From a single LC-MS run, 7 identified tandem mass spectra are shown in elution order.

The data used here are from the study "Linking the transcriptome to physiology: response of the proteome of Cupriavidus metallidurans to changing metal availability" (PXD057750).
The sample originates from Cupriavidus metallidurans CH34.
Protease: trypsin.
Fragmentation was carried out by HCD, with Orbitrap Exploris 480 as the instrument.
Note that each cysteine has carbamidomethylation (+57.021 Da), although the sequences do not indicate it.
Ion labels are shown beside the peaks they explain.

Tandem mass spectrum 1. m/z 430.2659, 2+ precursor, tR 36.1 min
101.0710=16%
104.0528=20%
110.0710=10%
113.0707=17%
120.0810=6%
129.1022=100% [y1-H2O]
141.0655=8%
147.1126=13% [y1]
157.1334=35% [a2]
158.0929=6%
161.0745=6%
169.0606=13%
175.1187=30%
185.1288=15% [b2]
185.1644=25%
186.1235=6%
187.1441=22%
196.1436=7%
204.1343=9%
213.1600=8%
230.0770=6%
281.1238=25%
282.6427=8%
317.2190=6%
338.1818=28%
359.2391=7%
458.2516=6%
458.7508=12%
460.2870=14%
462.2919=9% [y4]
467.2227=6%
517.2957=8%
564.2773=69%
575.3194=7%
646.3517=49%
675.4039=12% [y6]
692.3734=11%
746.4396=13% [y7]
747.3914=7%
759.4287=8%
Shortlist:
#1 LANVTTIK (90%)
Modifications: none | Intensity explained: 29% | Measured neutral mass: 858.517 Da

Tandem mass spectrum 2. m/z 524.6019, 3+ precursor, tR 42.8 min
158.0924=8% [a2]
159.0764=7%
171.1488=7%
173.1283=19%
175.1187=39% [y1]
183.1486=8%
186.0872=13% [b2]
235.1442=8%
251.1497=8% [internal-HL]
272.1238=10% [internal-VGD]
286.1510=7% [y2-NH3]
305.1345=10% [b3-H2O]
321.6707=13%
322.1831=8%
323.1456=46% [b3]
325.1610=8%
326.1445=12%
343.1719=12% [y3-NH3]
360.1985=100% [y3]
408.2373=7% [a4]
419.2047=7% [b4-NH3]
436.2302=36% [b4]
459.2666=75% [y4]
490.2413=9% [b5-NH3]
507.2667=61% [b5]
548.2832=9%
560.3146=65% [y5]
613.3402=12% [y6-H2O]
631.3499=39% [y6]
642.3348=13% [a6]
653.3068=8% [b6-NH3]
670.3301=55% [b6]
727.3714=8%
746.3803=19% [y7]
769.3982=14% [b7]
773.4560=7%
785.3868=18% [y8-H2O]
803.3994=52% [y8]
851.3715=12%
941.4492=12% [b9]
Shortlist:
#1 ANHLAYVGDATVGQR (99%)
Modifications: none | Intensity explained: 86% | Measured neutral mass: 1570.784 Da

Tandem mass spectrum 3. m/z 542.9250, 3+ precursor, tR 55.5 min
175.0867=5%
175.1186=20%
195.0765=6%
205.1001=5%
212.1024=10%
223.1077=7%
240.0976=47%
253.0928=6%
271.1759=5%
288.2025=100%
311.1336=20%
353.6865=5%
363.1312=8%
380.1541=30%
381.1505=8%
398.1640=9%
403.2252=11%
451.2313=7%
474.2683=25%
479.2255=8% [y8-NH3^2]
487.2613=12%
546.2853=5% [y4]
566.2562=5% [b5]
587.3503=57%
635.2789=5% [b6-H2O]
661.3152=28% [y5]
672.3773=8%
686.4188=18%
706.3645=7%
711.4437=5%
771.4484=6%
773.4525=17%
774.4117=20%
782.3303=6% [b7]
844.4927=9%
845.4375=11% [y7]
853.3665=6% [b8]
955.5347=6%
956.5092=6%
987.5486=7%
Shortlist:
#1 IEHDASEAIDRLEE (90%)
Modifications: none | Intensity explained: 13% | Measured neutral mass: 1625.753 Da

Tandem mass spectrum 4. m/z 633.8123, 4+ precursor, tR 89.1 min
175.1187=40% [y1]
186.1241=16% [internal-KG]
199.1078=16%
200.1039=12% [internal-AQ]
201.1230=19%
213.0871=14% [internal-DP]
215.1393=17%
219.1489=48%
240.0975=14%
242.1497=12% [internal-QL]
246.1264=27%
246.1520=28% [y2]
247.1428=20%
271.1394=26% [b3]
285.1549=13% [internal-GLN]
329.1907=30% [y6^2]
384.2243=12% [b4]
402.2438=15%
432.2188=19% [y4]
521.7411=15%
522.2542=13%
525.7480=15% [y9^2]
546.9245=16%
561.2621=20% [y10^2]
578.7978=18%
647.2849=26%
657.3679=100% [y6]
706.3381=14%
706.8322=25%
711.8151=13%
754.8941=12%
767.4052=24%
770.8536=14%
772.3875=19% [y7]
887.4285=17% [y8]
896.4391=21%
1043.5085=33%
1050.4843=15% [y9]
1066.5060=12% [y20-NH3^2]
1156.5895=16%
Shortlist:
#1 AAQLGLNVACLEGNAYDDPKGEAR (90%)
Modifications: only the fixed ones | Intensity explained: 49% | Measured neutral mass: 2531.220 Da

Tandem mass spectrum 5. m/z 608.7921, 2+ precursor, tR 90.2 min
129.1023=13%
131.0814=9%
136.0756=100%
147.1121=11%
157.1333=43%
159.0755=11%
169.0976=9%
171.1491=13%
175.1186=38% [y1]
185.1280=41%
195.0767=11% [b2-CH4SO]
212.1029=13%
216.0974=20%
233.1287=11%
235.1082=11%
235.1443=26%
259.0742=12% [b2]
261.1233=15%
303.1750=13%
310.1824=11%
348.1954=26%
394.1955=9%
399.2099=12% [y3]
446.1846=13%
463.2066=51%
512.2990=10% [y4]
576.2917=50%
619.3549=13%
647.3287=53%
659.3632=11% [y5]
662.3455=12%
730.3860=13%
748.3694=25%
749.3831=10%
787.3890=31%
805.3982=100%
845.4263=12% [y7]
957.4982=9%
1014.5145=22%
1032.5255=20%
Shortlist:
#1 [-17.0265]-QM[+15.9949]LDAFLSHR (90%)
Modifications: cyclisation to pyroglutamate on the N-terminus and oxidation on M2 | Intensity explained: 11% | Measured neutral mass: 1215.570 Da

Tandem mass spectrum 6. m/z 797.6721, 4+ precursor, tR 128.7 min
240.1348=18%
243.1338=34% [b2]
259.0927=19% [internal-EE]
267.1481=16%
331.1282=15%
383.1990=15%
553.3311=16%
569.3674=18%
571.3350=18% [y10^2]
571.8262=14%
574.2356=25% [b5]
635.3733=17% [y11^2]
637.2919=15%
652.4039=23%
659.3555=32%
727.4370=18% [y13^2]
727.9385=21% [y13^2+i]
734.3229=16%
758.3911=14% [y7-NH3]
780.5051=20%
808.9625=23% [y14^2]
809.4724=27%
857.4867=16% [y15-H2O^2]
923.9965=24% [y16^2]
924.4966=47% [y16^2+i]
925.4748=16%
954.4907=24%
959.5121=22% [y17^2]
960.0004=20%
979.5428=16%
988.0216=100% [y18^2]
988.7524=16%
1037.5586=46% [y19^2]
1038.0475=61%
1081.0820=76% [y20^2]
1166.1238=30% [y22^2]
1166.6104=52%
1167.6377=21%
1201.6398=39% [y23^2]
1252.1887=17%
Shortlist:
#1 IEESDIVAGLSVGADDYLAKPIRPGEFVAR (90%)
Modifications: none | Intensity explained: 55% | Measured neutral mass: 3186.659 Da

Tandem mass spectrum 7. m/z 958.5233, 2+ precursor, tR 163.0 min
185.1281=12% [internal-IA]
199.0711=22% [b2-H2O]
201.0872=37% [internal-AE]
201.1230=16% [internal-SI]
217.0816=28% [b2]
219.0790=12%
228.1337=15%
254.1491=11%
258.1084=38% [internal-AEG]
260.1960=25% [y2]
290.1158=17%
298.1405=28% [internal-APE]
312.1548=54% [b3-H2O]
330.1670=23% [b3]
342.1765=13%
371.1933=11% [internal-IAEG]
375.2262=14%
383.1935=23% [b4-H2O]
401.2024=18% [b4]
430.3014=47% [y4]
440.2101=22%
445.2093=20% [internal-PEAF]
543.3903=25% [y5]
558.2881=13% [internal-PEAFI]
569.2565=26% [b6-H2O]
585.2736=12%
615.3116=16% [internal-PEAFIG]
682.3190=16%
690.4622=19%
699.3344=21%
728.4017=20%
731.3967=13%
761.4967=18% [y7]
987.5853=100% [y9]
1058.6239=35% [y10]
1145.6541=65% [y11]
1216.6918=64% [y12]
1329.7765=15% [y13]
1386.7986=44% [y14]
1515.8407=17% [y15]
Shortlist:
#1 ESIAEGLASAPEAFIGLLK (99%)
Modifications: none | Intensity explained: 80% | Measured neutral mass: 1915.032 Da